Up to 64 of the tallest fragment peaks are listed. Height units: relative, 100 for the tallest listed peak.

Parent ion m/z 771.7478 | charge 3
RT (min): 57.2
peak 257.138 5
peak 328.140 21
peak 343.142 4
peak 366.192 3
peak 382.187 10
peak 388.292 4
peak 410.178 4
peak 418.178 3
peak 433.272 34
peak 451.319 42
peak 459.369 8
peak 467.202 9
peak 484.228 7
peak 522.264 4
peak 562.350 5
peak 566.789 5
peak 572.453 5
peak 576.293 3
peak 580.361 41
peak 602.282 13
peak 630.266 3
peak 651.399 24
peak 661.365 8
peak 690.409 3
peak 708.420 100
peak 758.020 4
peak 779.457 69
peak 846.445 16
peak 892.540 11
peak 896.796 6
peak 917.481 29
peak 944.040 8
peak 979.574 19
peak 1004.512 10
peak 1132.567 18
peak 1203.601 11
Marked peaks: 451.319 y1+ +K(+304.21), 580.361 y2+ +E, 651.399 y3+ +A, 708.420 y4+ +G, 779.457 y5+ +A, 892.540 y6+ +L, 979.574 y7+ +S, 433.272 b1+ +(+304.21)-Q, 661.365 b3+ +PM, 846.445 b5+ +NA, 917.481 b6+ +A, 1004.512 b7+ +S, 1132.567 b9+ +GA, 1203.601 b10+ +A, 562.350 y2-H2O+, 690.409 y4-H2O+, 343.142 int(PMN)
Candidate: (+304.21)-QPMNAASGAAMSLAGAEK(+304.21)
Confidence: confident
Modifications: a TMTpro tag on the N-terminus and a TMTpro tag on K18; Molecular formula: C85[13C]14H167N23[15N]4O31S2; Mass error: +4.4 ppm; Intensity explained: 78%; Backbone bonds with an ion: 14 of 17; Source protein: Amino acid transporter heavy chain SLC3A2 (SLC3A2, P08195); Residues: 123-140; Protein's organism: Homo sapiens

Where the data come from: Biological source: Homo sapiens. Urea lysis, reduction/alkylation, Lys-C digestion, TMTpro 16-plex labelling, pooling, high-pH reversed-phase fractionation into 24 concatenated fractions; nanoLC C18 120-min gradient, Q Exactive HF-X, top-20 DDA. Conditions of this sample: run type: fraction series; extract: whole proteome (no phospho-enrichment); tmt channels: vehicle (DMSO) or ALK inhibitor (AL1), monoculture or coculture with fibroblasts, 4 replicates each; fraction: 17.